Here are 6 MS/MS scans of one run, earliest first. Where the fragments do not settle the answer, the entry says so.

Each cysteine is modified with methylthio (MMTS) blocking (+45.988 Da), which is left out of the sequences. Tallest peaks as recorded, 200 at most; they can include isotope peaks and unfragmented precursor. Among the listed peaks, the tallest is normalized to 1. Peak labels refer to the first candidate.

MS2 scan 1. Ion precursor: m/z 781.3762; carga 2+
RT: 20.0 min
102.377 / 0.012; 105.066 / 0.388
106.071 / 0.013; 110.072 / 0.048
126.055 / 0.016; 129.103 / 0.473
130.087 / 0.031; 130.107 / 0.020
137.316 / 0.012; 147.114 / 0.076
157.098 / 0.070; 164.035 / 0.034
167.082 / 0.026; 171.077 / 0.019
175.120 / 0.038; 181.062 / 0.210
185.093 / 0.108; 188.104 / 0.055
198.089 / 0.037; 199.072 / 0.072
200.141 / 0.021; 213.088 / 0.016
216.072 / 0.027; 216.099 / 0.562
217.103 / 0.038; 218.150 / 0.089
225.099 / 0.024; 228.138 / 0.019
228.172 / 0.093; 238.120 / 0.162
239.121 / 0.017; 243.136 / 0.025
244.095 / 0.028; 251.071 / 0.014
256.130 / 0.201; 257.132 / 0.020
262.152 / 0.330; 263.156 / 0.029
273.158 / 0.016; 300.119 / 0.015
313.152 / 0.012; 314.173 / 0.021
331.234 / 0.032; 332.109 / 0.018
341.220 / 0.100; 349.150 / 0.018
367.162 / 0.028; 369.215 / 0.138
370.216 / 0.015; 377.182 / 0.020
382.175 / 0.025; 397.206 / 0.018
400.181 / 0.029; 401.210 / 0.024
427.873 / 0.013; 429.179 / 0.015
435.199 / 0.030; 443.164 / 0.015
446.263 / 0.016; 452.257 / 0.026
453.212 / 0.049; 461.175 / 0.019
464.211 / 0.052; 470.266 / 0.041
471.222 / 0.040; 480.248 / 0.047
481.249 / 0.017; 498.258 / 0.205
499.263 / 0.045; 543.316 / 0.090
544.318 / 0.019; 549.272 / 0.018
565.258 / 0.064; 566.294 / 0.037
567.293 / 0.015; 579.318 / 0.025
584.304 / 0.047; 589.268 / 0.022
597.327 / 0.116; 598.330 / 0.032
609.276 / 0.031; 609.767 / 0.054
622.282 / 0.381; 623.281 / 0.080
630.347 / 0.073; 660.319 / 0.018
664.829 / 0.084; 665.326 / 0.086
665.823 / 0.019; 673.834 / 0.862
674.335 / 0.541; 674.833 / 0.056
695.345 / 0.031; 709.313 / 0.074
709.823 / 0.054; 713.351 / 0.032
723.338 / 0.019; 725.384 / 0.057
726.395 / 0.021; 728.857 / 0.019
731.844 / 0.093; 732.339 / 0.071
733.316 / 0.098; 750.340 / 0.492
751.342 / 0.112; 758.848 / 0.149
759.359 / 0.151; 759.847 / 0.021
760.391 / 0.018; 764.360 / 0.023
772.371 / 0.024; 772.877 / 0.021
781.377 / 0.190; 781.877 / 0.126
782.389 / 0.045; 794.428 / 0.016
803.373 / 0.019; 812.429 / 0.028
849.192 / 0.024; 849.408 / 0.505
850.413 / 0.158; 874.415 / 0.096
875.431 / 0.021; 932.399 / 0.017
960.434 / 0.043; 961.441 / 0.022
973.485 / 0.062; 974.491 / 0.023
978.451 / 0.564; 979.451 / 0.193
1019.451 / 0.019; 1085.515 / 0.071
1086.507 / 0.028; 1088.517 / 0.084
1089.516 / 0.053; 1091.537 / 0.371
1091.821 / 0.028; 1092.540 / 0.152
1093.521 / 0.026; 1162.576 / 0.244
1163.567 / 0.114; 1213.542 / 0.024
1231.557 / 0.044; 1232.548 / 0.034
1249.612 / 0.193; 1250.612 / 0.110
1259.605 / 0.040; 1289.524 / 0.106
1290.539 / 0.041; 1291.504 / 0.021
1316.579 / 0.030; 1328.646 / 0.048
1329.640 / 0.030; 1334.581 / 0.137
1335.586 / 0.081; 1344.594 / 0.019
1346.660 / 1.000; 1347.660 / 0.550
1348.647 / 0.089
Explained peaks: none
Shortlist: unknown

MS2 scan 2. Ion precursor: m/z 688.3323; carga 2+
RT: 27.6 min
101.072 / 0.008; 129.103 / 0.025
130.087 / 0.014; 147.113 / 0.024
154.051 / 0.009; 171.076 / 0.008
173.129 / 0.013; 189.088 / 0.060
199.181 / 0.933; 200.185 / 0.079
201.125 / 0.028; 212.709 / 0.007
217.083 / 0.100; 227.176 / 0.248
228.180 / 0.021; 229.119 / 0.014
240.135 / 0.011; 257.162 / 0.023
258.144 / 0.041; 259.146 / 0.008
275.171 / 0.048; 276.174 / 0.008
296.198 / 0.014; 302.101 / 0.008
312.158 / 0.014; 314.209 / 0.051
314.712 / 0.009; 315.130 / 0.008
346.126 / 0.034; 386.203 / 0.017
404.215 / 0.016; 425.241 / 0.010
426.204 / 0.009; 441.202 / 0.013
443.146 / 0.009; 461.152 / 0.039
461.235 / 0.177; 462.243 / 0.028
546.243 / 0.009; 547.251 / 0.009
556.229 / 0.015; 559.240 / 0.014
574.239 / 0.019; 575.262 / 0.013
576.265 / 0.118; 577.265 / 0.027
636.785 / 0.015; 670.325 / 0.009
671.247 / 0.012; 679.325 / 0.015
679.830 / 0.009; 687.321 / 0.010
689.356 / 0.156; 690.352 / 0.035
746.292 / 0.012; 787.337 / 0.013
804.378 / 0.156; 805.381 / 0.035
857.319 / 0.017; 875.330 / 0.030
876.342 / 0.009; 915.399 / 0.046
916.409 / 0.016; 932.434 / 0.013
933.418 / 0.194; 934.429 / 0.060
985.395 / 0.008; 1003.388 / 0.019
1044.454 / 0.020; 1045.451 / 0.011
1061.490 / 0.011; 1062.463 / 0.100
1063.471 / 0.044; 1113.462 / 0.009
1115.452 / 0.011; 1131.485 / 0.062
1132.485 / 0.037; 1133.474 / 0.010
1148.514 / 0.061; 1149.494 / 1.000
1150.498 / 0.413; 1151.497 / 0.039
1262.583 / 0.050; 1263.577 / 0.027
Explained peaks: none
Shortlist: no confident match

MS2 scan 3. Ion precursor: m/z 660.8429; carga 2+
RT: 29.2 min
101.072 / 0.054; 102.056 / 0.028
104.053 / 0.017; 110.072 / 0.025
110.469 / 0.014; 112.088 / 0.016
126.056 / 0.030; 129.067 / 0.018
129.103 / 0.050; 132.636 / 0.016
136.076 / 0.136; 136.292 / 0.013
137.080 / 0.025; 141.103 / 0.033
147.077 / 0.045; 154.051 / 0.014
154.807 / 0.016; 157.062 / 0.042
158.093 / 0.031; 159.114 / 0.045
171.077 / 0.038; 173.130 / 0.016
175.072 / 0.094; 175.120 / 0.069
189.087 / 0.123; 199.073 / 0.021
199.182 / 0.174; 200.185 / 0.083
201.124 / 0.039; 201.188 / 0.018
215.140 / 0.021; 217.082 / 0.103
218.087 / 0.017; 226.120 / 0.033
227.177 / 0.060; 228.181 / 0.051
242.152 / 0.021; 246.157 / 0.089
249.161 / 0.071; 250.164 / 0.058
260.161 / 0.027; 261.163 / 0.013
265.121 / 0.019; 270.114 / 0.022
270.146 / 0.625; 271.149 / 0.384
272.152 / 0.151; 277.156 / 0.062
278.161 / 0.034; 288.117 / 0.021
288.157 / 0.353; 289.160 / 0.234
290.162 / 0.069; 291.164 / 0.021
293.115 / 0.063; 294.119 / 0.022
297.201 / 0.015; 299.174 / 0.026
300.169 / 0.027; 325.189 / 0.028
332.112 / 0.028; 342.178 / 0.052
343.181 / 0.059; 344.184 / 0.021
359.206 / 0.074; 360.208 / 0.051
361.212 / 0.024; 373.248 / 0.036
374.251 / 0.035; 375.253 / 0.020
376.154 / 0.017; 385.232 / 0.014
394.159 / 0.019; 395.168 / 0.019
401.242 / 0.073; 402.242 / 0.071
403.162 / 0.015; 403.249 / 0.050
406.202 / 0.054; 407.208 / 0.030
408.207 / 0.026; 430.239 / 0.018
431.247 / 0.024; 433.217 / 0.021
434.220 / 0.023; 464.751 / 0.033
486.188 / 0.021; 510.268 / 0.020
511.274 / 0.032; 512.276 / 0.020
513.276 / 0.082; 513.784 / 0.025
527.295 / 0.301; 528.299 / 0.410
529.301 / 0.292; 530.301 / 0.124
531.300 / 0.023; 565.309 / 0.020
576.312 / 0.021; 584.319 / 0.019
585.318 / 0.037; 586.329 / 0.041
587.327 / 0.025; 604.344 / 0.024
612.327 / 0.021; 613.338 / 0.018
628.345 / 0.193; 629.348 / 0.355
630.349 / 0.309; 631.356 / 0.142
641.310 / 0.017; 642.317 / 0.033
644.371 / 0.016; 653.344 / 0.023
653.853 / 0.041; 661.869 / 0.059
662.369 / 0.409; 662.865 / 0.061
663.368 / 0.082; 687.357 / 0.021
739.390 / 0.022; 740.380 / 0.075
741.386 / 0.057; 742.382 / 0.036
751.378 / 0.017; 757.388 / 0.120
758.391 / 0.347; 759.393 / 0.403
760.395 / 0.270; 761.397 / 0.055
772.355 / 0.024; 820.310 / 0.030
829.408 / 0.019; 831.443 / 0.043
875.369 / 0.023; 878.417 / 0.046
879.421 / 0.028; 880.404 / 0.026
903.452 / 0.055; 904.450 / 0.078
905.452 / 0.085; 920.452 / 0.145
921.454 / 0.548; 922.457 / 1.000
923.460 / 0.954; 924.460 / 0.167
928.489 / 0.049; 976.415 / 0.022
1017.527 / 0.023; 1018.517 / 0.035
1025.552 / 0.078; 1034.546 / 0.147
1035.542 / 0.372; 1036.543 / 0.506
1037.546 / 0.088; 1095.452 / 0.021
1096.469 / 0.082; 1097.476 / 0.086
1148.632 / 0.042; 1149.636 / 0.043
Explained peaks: y1 (175.12); y3 (434.22); y9 (1035.54); b9 (1018.52); y1-17 (158.09); y9-18 (1017.53); b4-18 (511.27); a1 (102.06); Q immonium (101.07); M immonium (104.05); R-17 immonium (112.09); b4-18 isotope (512.28)
Shortlist:
1. ERSRVATSMQR - low

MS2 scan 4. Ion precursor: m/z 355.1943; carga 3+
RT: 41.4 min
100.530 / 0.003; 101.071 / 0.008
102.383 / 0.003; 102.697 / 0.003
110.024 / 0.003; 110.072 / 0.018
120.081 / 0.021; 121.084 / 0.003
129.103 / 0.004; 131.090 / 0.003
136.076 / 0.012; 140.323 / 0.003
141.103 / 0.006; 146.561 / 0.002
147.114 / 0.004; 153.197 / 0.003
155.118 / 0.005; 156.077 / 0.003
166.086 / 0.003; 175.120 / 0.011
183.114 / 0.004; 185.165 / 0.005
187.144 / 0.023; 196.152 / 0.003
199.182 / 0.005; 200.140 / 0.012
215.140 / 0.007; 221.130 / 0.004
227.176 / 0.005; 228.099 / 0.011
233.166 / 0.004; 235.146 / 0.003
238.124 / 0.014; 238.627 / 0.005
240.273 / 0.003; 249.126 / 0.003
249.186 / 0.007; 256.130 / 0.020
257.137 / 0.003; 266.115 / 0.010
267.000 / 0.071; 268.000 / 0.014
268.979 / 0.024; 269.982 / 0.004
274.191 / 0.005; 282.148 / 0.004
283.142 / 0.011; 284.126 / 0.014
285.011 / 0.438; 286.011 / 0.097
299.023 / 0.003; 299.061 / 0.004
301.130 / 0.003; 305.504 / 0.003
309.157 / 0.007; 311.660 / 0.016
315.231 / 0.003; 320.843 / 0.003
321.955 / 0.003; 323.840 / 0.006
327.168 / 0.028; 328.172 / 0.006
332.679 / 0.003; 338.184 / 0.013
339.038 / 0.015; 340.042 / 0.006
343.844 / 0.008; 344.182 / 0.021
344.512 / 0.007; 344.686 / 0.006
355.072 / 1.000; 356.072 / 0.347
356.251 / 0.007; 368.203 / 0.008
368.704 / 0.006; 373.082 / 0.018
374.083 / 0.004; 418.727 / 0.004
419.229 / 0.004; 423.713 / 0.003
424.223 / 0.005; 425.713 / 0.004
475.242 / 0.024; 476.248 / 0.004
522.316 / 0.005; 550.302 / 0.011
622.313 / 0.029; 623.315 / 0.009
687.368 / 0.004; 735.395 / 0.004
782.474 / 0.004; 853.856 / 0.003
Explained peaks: none
Shortlist: no reliable match

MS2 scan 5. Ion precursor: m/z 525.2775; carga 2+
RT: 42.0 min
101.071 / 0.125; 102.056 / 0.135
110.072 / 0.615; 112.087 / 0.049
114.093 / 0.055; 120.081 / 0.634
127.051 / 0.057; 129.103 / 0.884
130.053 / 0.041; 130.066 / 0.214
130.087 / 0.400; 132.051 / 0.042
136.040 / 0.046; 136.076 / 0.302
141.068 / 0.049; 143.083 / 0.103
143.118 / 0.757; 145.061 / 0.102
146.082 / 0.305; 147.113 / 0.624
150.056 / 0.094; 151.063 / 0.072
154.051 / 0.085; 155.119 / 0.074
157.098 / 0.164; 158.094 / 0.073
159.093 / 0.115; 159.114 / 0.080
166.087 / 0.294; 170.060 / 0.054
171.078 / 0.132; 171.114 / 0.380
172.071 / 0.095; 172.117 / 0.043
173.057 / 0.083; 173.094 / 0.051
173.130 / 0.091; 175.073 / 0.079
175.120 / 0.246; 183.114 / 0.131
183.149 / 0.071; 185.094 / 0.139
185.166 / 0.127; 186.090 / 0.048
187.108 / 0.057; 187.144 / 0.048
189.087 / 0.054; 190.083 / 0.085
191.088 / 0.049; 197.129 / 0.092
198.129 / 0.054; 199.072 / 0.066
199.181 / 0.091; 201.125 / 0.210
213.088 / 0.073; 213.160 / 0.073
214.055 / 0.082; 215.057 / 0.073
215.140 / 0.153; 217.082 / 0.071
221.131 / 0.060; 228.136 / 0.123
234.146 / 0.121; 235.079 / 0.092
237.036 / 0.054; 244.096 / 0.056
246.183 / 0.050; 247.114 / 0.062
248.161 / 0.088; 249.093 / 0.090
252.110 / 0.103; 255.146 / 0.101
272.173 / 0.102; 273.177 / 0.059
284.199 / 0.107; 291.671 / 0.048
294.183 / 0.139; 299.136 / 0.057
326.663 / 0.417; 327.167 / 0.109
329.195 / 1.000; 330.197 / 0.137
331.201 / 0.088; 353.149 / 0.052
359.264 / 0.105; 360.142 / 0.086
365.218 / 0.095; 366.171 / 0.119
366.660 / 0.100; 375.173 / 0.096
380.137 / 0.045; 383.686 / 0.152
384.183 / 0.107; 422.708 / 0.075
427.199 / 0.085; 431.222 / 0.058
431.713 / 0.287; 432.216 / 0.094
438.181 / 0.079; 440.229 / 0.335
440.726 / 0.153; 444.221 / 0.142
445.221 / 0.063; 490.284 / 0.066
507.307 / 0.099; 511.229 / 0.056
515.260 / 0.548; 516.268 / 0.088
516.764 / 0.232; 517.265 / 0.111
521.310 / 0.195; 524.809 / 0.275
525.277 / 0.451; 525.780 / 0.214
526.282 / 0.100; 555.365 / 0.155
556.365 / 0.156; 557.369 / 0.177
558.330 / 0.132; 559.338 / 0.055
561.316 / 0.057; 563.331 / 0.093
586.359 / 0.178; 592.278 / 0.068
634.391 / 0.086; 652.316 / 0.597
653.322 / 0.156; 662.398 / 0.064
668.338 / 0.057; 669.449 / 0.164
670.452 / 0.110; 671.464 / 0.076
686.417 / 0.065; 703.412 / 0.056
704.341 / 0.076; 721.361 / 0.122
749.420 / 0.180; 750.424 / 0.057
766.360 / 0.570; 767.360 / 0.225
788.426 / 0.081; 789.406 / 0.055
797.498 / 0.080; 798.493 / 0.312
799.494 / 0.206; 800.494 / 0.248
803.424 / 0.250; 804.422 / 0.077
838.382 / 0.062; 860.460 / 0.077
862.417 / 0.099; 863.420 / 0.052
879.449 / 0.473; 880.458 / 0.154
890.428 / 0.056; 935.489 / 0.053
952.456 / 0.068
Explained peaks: none
Shortlist: no confident match

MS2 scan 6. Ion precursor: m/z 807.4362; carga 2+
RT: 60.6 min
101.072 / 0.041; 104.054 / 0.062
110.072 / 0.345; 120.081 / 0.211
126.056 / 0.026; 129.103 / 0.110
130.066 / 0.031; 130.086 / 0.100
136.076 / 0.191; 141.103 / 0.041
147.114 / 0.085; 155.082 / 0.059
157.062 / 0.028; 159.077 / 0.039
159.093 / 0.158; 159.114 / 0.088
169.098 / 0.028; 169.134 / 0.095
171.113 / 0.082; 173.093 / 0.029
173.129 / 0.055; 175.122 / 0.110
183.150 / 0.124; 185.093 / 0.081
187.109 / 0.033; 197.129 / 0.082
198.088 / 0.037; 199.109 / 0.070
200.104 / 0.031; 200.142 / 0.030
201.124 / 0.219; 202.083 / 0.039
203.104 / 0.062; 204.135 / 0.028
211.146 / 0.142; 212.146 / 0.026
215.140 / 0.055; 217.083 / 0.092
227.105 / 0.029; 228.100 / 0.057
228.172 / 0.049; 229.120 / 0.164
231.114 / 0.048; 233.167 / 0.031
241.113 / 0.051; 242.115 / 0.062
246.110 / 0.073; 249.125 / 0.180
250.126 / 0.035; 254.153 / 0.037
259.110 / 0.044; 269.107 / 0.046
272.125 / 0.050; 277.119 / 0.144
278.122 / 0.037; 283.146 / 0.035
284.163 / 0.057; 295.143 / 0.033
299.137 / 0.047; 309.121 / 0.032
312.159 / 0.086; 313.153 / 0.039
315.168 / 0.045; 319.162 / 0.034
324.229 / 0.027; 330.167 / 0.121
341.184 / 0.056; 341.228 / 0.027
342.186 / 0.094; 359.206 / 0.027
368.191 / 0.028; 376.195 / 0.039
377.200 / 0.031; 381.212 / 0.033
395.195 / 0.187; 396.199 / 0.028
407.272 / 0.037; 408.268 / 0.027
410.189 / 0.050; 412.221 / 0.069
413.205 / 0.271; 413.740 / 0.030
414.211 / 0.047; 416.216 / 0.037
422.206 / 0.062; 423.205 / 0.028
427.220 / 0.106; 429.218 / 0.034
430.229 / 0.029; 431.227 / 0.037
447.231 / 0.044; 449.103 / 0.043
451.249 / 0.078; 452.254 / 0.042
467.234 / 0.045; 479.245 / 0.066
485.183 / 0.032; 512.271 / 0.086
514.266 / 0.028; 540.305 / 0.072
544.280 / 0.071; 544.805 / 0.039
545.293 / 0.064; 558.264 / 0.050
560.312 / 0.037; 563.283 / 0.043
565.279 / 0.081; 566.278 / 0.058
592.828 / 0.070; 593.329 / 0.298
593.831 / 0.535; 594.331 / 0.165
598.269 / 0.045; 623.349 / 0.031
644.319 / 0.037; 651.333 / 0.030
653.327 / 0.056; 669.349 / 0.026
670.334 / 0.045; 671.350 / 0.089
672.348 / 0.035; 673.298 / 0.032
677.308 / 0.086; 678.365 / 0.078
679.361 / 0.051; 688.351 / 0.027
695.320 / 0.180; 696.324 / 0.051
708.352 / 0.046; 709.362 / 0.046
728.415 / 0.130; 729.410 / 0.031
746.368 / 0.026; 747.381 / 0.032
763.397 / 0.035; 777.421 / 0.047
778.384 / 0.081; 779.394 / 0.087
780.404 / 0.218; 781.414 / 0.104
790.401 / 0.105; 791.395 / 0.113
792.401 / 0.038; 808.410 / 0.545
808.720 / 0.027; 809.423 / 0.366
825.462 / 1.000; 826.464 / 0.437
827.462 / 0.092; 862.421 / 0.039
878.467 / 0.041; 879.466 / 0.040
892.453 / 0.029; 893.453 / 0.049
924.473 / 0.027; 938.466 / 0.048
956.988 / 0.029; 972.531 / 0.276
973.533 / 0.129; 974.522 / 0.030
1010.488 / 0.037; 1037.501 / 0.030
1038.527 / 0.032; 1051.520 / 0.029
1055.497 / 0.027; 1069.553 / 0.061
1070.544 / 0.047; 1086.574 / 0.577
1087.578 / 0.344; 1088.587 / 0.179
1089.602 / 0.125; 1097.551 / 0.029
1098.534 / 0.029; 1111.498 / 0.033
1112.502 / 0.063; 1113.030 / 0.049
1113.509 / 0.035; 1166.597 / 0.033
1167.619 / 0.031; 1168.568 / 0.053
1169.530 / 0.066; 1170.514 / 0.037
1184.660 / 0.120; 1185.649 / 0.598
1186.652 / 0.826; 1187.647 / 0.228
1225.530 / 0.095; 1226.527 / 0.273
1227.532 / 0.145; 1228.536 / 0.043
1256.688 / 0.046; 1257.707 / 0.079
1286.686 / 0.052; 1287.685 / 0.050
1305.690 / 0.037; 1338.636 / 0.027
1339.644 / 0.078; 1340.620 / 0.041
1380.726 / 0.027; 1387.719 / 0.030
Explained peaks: none
Shortlist: none found

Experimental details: Sample from Saccharomyces cerevisiae. Cleaved with trypsin.